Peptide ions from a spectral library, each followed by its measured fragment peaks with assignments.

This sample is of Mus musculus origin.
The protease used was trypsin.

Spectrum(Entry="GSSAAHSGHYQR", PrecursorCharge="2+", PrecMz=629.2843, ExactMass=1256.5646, mz=[249.095,257.123,275.126,285.120,310.640,329.131,329.139,329.148,347.161,354.142,395.167,419.163,427.173,432.187,433.708,460.708,466.235,470.723,478.225,483.226,496.722,505.245,511.224,515.251,528.729,548.753,582.764,591.267,592.253,598.250,600.767,601.277,619.783,620.272,620.294,655.276,660.316,665.295,673.278,703.320,705.321,727.297,728.310,730.283,731.324,747.176,747.343,748.366,764.339,782.341,793.334,866.392,868.356,868.383,884.406,885.341,898.364,927.394,938.437,955.397,955.441,1026.479,1113.515,1257.565], rel_int=[0.024,0.032,0.024,0.046,0.036,0.071,0.071,0.023,0.030,0.030,0.029,0.051,0.024,0.044,0.031,0.023,0.155,0.028,0.063,0.136,0.047,0.043,0.087,0.065,0.034,0.023,0.025,0.025,0.026,0.107,0.028,0.034,0.047,0.086,0.031,0.039,0.294,0.024,0.034,0.023,0.026,0.034,0.024,0.024,0.023,0.027,1.000,0.092,0.039,0.027,0.025,0.067,0.023,0.028,0.712,0.025,0.033,0.032,0.030,0.034,0.267,0.048,0.112,0.546], ann=["","","","b4-H2O","","","","","","","","","","","y7-H2O^2","","y3","","y8^2","a6","","","b6","","","y10-NH3^2","","","y11-NH3^2","b7","y11^2","","","precursor-H2O^2","","b8","y5","","","","","","","","","","y6","","","","","y7-H2O","","","y7","","","a10","","b10","y8","y9","y10","precursor"])
Confidence: near certain

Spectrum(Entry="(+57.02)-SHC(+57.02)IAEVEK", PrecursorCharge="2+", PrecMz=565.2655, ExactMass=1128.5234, mz=[237.096,246.125,258.139,265.079,265.089,270.098,274.109,274.118,276.149,282.118,298.092,300.146,326.084,345.155,351.139,375.221,393.170,397.125,398.126,411.179,414.153,425.120,429.199,442.147,464.221,474.199,482.212,484.203,486.251,504.268,510.203,527.239,546.270,555.213,555.231,573.259,575.276,575.299,581.259,611.252,626.240,626.267,639.245,688.379,710.283,710.326,727.307,737.298,738.273,755.307,810.363,826.376,830.391,830.409,839.364,848.408,854.368,855.358,938.391,985.472,987.476,1001.444,1084.501,1129.523], rel_int=[0.049,0.150,0.098,0.059,0.101,0.051,0.073,0.066,0.139,0.218,0.148,0.049,0.044,0.085,0.120,0.123,0.052,0.070,0.076,0.130,0.055,0.063,0.064,0.598,0.126,0.327,0.171,0.042,0.080,0.109,0.158,0.103,0.069,0.063,0.477,0.062,0.046,0.375,0.045,0.205,0.083,0.671,0.042,0.448,0.203,0.162,0.073,0.087,0.095,1.000,0.064,0.059,0.047,0.055,0.135,0.950,0.243,0.054,0.073,0.647,0.052,0.052,0.240,0.412], ann=["","int(C(+57.02)I-CO)","y2-H2O","","","int(HC(+57.02)-CO)","","int(C(+57.02)I)","y2","b2","int(HC(+57.02))","","","int(C(+57.02)IA)","","y3","","","","int(HC(+57.02)I)","a3","","","b3","","int(C(+57.02)IAE)","int(HC(+57.02)IA)","","y4-H2O","y4","","a4","","","b4","","","y5","","","","b5","","y6","","","","b6-H2O","","b6","","a7","","y7-H2O","","y7","b7","","","y8","","","","precursor"])
Confidence: very likely
Lower-ranked matches: SH(+57.02)C(+57.02)IAEVEK, long shot

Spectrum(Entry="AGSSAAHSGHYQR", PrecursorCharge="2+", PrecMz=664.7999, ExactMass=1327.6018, mz=[246.104,265.114,285.103,286.110,303.171,314.674,375.163,382.163,382.175,417.194,427.190,433.714,445.196,452.700,469.207,478.221,514.244,522.773,537.228,544.265,553.738,554.262,557.758,564.255,564.905,575.261,581.232,582.255,583.259,604.304,627.250,643.288,651.271,660.314,668.892,669.281,692.288,712.315,730.326,731.324,747.346,762.128,781.335,827.342,838.383,863.364,866.379,867.393,884.394,885.425,886.419,886.976,889.368,911.411,955.424,955.449,956.389,956.447,967.451,1008.415,1026.476,1259.545,1310.590,1329.603], rel_int=[0.055,0.087,0.055,0.035,0.069,0.035,0.047,0.060,0.050,0.039,0.083,0.060,0.079,0.073,0.080,0.032,0.122,0.049,0.033,0.059,0.052,0.085,0.056,0.045,0.046,0.038,0.042,0.047,0.094,0.035,0.042,0.037,0.091,0.354,0.050,0.064,0.062,0.048,0.036,0.052,1.000,0.059,0.058,0.051,0.034,0.051,0.047,0.048,0.528,0.041,0.070,0.036,0.033,0.045,0.137,0.141,0.061,0.206,0.035,0.034,0.059,0.044,0.205,0.931], ann=["int(SSA)","","","","y2","","","","","","b6-H2O","","b6","","","y8^2","","","","","","a7","","b7-H2O","","","","b7","","","","y5-NH3","b8-H2O","y5","","b8","","","y6-NH3","","y6","","","","","b10","y7-H2O","","y7","","","","","","","y8","","","","b11-H2O","y9","","",""])
Confidence: near certain

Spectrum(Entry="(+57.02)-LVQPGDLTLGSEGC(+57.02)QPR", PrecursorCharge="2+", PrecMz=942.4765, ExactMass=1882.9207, mz=[151.129,242.202,270.194,272.183,353.225,398.246,398.255,467.243,484.241,484.909,494.237,597.338,612.290,613.293,617.285,654.349,671.587,744.394,745.347,746.133,748.374,751.850,752.436,763.391,765.377,780.397,790.364,798.854,808.350,808.868,809.894,826.768,833.354,845.458,856.156,857.424,863.471,865.433,869.442,876.390,881.476,890.372,892.396,896.941,931.685,933.467,934.962,935.567,947.300,948.563,960.522,962.366,994.564,1003.458,1004.418,1104.529,1217.603,1219.567,1393.662,1486.703,1487.675,1596.751,1614.763,1883.937], rel_int=[0.042,0.027,0.036,0.035,0.053,0.282,0.247,0.065,0.033,0.025,0.096,0.029,0.030,0.032,0.149,0.038,0.038,0.028,0.077,0.029,0.043,0.037,0.064,0.034,0.038,0.031,0.128,0.042,0.059,0.068,0.033,0.036,0.040,0.025,0.047,0.032,0.046,0.040,0.025,0.043,0.266,0.148,0.051,0.034,0.030,0.049,0.074,0.040,0.029,0.027,0.044,0.046,0.043,0.220,0.026,0.061,0.072,0.044,0.025,1.000,0.044,0.304,0.853,0.985], ann=["","","","","","b3","","","int(PGDLT)","","","","","","y5","","","","","","","","","b7-NH3","","","","","","","","","y7","","","y16^2","b8-H2O","","","","b8","y8","","","","precursor-H2O^2","","","","","","","b9","y9","","y10","y11","","","y14","","y15-H2O","y15","precursor"])
Confidence: very likely

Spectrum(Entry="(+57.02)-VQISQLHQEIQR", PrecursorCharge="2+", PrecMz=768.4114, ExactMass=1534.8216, mz=[285.148,377.141,398.221,398.234,480.187,500.244,508.244,546.307,553.296,560.233,570.310,595.307,596.330,612.254,618.324,626.834,630.443,636.307,673.339,673.357,681.871,682.353,690.371,690.844,695.738,695.899,697.927,707.380,726.410,729.662,745.879,750.390,759.405,760.897,771.339,772.717,774.131,793.435,794.392,810.387,810.409,820.422,863.471,923.434,923.500,926.498,1051.507,1051.558,1138.324,1138.569,1139.634,1140.590,1251.683,1252.668,1379.740,1535.812], rel_int=[0.034,0.050,0.028,0.055,0.028,0.027,0.040,0.026,0.029,0.033,0.028,0.047,0.034,0.035,0.014,0.020,0.016,0.043,0.034,0.127,0.051,0.096,0.038,0.031,0.011,0.014,0.016,0.033,0.147,0.014,0.043,0.045,0.023,0.056,0.018,0.028,0.016,0.031,0.039,0.017,0.039,0.056,0.035,0.032,0.124,0.023,0.027,0.040,0.034,0.113,0.012,0.035,0.045,0.057,0.017,1.000], ann=["","","","b3","","","","","","","","b5-H2O","","","","","","","","y5","","","y11^2","","","","","","b6","","","","precursor-H2O^2","","","","","","","","y6","","b7","","y7","","","y8","","y9","","","y10","","y11","precursor"])
Confidence: very likely